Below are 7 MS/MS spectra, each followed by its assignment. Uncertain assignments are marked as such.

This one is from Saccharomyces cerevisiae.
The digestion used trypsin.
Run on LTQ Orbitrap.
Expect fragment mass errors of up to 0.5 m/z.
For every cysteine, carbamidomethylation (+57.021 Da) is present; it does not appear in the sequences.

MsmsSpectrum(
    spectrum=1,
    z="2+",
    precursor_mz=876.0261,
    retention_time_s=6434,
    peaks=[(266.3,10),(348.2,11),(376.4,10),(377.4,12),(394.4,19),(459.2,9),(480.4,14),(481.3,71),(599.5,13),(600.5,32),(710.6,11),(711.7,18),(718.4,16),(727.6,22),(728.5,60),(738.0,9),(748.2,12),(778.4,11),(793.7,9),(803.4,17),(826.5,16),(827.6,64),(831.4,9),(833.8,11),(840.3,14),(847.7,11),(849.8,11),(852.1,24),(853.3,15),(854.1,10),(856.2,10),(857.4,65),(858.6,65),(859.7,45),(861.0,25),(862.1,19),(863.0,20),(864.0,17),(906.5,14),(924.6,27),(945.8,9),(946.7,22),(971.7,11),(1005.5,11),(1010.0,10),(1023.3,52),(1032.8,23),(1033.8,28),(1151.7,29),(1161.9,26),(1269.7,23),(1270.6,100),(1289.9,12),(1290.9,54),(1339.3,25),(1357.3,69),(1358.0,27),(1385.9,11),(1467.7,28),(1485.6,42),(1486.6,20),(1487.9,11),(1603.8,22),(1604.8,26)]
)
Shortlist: not identified

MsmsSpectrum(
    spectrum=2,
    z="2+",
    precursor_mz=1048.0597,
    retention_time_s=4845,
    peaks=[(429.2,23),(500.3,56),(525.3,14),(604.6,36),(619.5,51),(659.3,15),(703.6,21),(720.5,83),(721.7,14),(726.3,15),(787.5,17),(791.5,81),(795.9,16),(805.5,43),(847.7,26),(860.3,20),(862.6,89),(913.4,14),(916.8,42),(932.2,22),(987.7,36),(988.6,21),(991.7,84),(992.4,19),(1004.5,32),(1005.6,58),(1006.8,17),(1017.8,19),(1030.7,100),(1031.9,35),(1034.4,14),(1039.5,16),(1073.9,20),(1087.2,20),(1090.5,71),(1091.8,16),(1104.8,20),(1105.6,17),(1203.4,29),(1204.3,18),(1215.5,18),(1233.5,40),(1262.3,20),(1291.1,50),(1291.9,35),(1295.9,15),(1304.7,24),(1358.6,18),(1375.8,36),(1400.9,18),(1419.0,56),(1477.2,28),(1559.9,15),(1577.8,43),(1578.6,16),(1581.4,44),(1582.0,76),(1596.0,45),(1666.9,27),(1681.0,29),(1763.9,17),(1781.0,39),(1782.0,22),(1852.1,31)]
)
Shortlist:
#1 SQAQVYQSIVEAATLANAPK[+6.0201]: 99%
Protein: General negative regulator of transcription subunit 1 (CDC39, P25655)
Location: 733-752
Species: Saccharomyces cerevisiae
Fragment assignments:
  619.5 y6
  659.3 b6-H2O
  703.6 y7-NH3
  720.5 y7
  787.5 b7-H2O
  791.5 y8
  805.5 b7
  862.6 y9
  987.7 b9-H2O
  991.7 y10
  1004.5 y19²⁺
  1005.6 b9
  1090.5 y11
  1104.8 b10
  1105.6 b10 13C
  1233.5 b11
  1291.1 y13
  1304.7 b12
  1358.6 b13-NH3
  1375.8 b13
  1400.9 y14-H2O
  1419.0 y14
  1582.0 y15
  1681.0 y16

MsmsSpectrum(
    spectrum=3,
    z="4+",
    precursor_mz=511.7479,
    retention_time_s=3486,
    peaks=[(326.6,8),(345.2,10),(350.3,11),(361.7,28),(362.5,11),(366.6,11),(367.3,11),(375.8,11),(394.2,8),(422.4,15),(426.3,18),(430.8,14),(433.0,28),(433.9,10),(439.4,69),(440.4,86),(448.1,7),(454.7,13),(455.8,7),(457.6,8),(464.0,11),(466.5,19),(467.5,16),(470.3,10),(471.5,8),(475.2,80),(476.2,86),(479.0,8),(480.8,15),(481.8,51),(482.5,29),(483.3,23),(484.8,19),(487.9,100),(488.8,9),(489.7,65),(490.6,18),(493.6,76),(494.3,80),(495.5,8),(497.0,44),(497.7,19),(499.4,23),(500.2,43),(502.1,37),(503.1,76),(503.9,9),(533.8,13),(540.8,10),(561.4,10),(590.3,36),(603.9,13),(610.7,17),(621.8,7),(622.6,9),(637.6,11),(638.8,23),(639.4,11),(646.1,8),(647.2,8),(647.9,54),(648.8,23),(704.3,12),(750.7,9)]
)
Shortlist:
#1 TIHIGDIDSNPCCGTHLK[+6.0201]: 50%
Fragment assignments:
  394.2 y10³⁺
  533.8 b10²⁺
  561.4 y5
  590.3 y10²⁺
  647.9 y11²⁺
  704.3 y12²⁺ or y6-NH3

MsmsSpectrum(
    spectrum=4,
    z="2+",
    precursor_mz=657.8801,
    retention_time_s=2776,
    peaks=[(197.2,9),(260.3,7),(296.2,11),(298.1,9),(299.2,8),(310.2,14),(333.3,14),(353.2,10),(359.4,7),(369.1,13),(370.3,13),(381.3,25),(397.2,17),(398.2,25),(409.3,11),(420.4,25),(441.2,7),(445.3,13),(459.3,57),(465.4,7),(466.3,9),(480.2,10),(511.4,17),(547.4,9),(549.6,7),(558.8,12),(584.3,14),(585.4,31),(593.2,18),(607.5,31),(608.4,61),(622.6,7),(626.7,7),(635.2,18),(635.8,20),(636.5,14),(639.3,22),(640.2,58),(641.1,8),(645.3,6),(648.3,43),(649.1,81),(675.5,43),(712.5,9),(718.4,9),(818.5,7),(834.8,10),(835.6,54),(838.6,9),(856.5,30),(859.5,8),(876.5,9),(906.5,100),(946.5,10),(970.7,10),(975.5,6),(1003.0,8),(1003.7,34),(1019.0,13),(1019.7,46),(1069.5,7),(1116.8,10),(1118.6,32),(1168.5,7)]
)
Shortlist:
#1 VPVIACPLPSQK[+6.0201]: 99%
Protein: Cullin-3 (CUL3, P53202)
Location: 647-658
Species: Saccharomyces cerevisiae
Fragment assignments:
  197.2 b2
  296.2 b3
  381.3 a4
  409.3 b4
  465.4 y4
  480.2 b5
  608.4 y11²⁺
  622.6 b6-H2O
  640.2 b6
  641.1 b6 13C
  649.1 precursor-H2O²⁺
  675.5 y6
  818.5 y7-NH3
  835.6 y7
  906.5 y8
  1019.7 y9
  1118.6 y10

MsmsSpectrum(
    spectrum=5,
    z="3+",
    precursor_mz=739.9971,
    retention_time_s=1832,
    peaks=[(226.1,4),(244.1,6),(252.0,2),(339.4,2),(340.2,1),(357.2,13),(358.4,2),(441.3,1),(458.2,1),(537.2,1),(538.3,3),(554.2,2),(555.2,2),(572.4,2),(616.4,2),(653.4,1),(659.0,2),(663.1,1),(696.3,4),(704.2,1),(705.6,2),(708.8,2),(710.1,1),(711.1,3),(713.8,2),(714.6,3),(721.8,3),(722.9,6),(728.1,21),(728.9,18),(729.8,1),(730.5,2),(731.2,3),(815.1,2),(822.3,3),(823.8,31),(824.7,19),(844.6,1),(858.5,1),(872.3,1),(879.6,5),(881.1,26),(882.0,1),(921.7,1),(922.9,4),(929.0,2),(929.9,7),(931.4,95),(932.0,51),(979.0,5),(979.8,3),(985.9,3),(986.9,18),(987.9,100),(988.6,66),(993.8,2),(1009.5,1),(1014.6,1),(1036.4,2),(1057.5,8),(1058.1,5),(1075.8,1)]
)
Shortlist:
#1 NEITNPESEEPCHLHYDK[+6.0201]: 90%
Protein: S-methyl-5'-thioadenosine phosphorylase (MEU1, Q07938)
Location: 182-199
Species: Saccharomyces cerevisiae
Fragment assignments:
  226.1 b2-H2O
  244.1 b2
  357.2 b3
  358.4 b3 13C
  538.3 y8²⁺
  554.2 b5-H2O
  555.2 b5-NH3
  711.1 y11²⁺
  823.8 y13²⁺
  881.1 y14²⁺
  931.4 y15²⁺
  979.0 y16-H2O²⁺
  987.9 y16²⁺
  1057.5 y8-H2O

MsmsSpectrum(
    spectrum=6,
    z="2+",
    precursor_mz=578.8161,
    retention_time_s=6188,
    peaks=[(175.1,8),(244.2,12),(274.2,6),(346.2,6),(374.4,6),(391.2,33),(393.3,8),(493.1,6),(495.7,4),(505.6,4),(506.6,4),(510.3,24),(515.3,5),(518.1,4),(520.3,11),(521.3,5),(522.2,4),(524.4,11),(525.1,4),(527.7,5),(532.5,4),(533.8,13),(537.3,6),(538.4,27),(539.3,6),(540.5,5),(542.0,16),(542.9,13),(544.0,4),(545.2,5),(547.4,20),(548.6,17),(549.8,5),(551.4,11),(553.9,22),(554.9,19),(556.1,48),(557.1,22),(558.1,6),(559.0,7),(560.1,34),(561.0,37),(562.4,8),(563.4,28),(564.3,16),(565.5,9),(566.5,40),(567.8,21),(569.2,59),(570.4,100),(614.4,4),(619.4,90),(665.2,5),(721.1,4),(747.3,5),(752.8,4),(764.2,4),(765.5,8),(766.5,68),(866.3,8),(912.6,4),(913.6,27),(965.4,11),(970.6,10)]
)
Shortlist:
#1 WGFFPELVR[+6.0201]: 99%
Protein: Alkaline ceramidase YDC1 (YDC1, Q02896)
Location: 279-287
Species: Saccharomyces cerevisiae
Fragment assignments:
  244.2 b2
  391.2 b3
  393.3 y3
  510.3 a4
  520.3 b4-H2O
  538.4 b4
  539.3 b4 13C
  619.4 y5
  766.5 y6
  913.6 y7
  970.6 y8

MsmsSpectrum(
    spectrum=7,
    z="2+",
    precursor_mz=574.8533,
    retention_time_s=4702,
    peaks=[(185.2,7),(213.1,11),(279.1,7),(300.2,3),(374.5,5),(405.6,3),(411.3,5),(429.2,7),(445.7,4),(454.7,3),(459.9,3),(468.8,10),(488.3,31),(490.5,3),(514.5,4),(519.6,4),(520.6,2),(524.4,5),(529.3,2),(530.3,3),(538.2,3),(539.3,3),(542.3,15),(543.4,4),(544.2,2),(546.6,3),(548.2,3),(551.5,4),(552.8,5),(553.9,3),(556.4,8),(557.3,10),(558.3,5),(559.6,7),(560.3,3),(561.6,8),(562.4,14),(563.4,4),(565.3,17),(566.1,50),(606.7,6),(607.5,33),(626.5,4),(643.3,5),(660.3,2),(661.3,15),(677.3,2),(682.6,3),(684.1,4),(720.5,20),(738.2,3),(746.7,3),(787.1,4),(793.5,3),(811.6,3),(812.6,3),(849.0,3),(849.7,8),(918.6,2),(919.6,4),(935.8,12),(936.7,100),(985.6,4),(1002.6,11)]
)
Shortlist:
#1 VISEILNNIK[+6.0201]: 65%
Fragment assignments:
  185.2 a2
  213.1 b2
  300.2 b3
  411.3 b4-H2O
  429.2 b4
  468.8 y8²⁺
  524.4 b5-H2O
  542.3 b5
  543.4 b5 13C
  566.1 precursor-H2O²⁺
  607.5 y5
  720.5 y6
  849.7 y7
  918.6 y8-H2O
  919.6 y8-NH3
  936.7 y8